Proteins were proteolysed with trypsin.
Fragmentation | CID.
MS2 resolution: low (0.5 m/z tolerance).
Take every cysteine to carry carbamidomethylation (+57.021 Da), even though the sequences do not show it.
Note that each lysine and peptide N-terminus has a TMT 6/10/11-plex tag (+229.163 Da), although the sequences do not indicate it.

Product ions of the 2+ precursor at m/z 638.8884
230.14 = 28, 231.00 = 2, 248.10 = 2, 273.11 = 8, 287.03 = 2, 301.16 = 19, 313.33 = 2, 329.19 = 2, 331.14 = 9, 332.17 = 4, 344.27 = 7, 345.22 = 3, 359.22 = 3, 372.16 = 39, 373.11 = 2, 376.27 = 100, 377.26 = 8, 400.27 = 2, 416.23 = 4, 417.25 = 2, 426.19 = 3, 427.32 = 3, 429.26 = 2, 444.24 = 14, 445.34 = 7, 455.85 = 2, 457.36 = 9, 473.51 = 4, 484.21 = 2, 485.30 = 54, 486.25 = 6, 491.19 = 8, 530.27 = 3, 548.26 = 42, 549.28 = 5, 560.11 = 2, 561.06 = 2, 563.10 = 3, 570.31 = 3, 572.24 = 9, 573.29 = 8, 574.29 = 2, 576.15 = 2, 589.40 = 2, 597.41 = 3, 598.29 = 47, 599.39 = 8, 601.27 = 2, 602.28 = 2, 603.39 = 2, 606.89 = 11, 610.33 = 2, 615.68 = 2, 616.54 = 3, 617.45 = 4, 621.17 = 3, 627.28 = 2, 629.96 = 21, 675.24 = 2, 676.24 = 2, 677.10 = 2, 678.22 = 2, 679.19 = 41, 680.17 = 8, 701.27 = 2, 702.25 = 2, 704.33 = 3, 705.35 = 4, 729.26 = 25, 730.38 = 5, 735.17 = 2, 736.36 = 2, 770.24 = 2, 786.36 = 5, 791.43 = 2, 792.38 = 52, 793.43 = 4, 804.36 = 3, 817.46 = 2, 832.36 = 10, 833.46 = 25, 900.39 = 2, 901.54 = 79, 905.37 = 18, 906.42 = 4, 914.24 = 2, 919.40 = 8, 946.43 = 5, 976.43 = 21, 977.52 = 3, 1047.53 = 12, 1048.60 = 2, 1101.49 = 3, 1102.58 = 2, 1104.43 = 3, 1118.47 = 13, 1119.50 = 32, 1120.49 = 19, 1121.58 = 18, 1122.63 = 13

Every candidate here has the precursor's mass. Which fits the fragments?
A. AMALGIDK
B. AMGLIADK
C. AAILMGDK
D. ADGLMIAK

Answer: C

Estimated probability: 99%
Fragment matches: y1 = 376.27, y2 = 491.19, y3 = 548.26, y4 = 679.19, y5 = 792.38, y6 = 905.37, y7 = 976.43, b1 = 301.16, b2 = 372.16, b3 = 485.30, b4 = 598.29, b5 = 729.26, b6 = 786.36, b7 = 901.54, y1-NH3 = 359.22, y3-H2O = 530.27, y4-H2O^2 = 331.14, y6-H2O^2 = 444.24, a1 = 273.11, a2 = 344.27, a3 = 457.36, p-H2O^2 = 629.96, b2+i = 373.11, y1+i = 377.26, b3+i = 486.25, y3+i = 549.28, b4+i = 599.39, y4+i = 680.17, b5+i = 730.38, y5+i = 793.43, y6+i = 906.42, y7+i = 977.52